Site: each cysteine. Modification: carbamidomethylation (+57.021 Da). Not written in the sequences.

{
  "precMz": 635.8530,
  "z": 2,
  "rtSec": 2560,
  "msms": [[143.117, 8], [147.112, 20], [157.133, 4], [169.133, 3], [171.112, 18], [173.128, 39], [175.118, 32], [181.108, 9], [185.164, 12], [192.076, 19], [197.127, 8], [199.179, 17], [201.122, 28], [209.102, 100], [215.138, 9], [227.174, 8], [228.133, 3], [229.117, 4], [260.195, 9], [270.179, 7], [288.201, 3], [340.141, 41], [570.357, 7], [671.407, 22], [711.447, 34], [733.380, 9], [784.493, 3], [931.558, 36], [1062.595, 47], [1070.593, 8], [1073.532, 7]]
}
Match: AHMFITGPGVIK (prob. 0.99)
Mods: none; Formula: C59H95N15O14S; Mass error: +0.9 ppm; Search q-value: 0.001; Observed mass: 1269.691 Da
Fragment ions:
| m/z | ion |
|---|---|
| 147.112 | y1 +K |
| 260.195 | y2 +I |
| 570.357 | y6 |
| 671.407 | y7 +T |
| 784.493 | y8 +I |
| 931.558 | y9 +F |
| 1062.595 | y10 +M |
| 209.102 | b2 +AH |
| 340.141 | b3 +M |
| 181.108 | a2 |
| 197.127 | int IT-H2O |
| 215.138 | int IT |
| 270.179 | int GVI |

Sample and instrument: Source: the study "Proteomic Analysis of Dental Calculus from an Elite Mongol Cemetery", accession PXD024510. Sample conditions: organism: Homo sapiens; material: dental calculus (archaeological); extract: SP3 protein extraction, trypsin digest. Enzymatic digestion was performed using trypsin. Instrument | Q Exactive.